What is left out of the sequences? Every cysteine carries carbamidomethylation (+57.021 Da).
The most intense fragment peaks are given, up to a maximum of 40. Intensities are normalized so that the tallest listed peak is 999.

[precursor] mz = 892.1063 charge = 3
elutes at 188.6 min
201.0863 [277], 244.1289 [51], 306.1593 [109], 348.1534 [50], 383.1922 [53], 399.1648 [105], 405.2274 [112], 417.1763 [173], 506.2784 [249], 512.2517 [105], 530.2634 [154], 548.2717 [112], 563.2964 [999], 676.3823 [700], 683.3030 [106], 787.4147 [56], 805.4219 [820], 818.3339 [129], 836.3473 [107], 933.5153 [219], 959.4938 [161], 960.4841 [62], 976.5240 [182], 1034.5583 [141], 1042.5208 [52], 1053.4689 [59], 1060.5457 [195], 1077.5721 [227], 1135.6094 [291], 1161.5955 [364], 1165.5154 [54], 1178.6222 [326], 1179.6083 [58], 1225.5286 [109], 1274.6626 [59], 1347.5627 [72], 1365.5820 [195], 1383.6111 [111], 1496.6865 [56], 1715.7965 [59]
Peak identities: {"y(2)": 306.1593, "y(3)": 405.2274, "y(4)": 506.2784, "y(5)": 563.2964, "y(6)": 676.3823, "y(7)": 805.4219, "y(8)": 976.5240, "y(9)": 1077.5721, "y(10)": 1178.6222, "b(2)": 201.0863, "b(3)": 348.1534, "b(5)": 548.2717, "b(11)": 1225.5286, "b(13)": 1383.6111, "b(14)": 1496.6865, "y(7)-H2O": 787.4147, "y(8)-NH3": 959.4938, "y(9)-NH3": 1060.5457, "y(10)-NH3": 1161.5955, "y(11)-NH3": 1274.6626, "b(4)-H2O": 417.1763, "b(5)-H2O": 530.2634, "b(13)-H2O": 1365.5820, "b(13)-H2O++": 683.3030, "internal-DK": 244.1289}
Peptide: EAFSLFDKDGDGTITTK[+43.0058]ELGTVMR
Reliability: 99%
Next best: none
Molecular formula: C115H184N30O41S
Calculated mass: 2673.2956 Da
Precursor mass error: +0.6 ppm
Residues whose order the peaks leave open: E1-A2, S4-L5, F6-D11, G12-T13, M23-R24

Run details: Species of origin: Homo sapiens. Sequential extraction of vein tissue: 0.5 M NaCl, 0.08% SDS, 4 M guanidine hydrochloride; in-solution tryptic digest; nanoLC-MS/MS on Q Exactive Plus, data-dependent acquisition. Recorded for this sample: material: saphenous vein tissue; clinical group: varicose vein; extract: 0.5 M NaCl extract. Protease: trypsin. Note that fragmentation was by HCD.